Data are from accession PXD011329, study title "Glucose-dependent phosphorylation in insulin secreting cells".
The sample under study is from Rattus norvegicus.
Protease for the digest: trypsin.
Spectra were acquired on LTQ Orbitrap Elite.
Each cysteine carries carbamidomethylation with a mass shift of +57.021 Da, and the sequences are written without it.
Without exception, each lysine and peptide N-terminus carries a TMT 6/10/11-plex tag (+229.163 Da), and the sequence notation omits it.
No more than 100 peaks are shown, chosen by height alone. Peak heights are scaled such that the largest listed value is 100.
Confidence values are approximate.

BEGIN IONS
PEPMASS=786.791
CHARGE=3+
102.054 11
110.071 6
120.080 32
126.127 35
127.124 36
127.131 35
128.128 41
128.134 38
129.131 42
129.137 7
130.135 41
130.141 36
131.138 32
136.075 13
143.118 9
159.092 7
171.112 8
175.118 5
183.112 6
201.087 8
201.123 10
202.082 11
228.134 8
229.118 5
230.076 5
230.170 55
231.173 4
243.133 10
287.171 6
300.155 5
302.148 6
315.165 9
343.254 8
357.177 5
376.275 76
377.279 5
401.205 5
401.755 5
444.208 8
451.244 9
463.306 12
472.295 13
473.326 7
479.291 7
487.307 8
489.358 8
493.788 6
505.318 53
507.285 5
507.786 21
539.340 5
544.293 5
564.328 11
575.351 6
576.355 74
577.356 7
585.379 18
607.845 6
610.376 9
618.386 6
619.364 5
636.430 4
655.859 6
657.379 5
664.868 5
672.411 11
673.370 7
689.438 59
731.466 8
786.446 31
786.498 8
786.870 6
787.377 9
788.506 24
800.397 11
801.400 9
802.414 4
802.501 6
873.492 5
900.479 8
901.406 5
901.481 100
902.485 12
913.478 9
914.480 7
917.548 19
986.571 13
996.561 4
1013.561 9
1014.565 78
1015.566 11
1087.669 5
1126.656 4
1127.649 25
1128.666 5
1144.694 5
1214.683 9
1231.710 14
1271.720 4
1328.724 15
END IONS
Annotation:
| m/z | ion |
|---|---|
| 376.275 | y1 |
| 505.318 | y2 |
| 576.355 | y3 |
| 689.438 | y4 |
| 788.506 | y5 |
| 917.548 | y6 |
| 1231.710 | y10 |
| 343.254 | b1 |
| 472.295 | b2 |
| 585.379 | b3 |
| 672.411 | b4 |
| 901.481 | b6 |
| 1014.565 | b7 |
| 1127.649 | b8 |
| 1214.683 | b9 |
| 1328.724 | b11 |
| 487.307 | y2-H2O |
| 1126.656 | y9-H2O |
| 564.328 | y9-NH3(2+) |
| 607.845 | y10-NH3(2+) |
| 996.561 | b7-H2O |
| 873.492 | a6 |
| 986.571 | a7 |
| 143.118 | internal GL-CO |
| 171.112 | internal GL |
| 183.112 | internal LS-H2O |
| 201.087 | internal AE |
| 201.123 | internal LS |
| 202.082 | internal SGG |
| 228.134 | internal NI |
| 229.118 | internal EV |
| 230.076 | internal DN |
| 243.133 | internal EL |
| 300.155 | internal GLE |
| 315.165 | internal ISGG |
| 357.177 | internal GGLE |
| 102.054 | immonium E |
| 230.170 | intact tag |
| 126.127 | reporter |
| 127.124 | reporter |
| 127.131 | reporter |
| 128.128 | reporter |
| 128.134 | reporter |
| 129.131 | reporter |
| 129.137 | reporter |
| 130.135 | reporter |
| 130.141 | reporter |
| 131.138 | reporter |
| 231.173 | intact tag iso1 |
| 377.279 | y1 iso1 |
| 577.356 | y3 iso1 |
| 902.485 | b6 iso1 |
| 1015.566 | b7 iso1 |
ID: LELSDNIISGGLEVLAEK
Confidence: firm
Lower-ranked matches: none in contention
Modified residues: only the fixed ones; Monoisotopic mass: 2357.3459 Da; From protein: Acidic leucine-rich nuclear phosphoprotein 32 family member E (Anp32e, Q5XIE0); Location: 69-86; Neutral mass: 2357.351 Da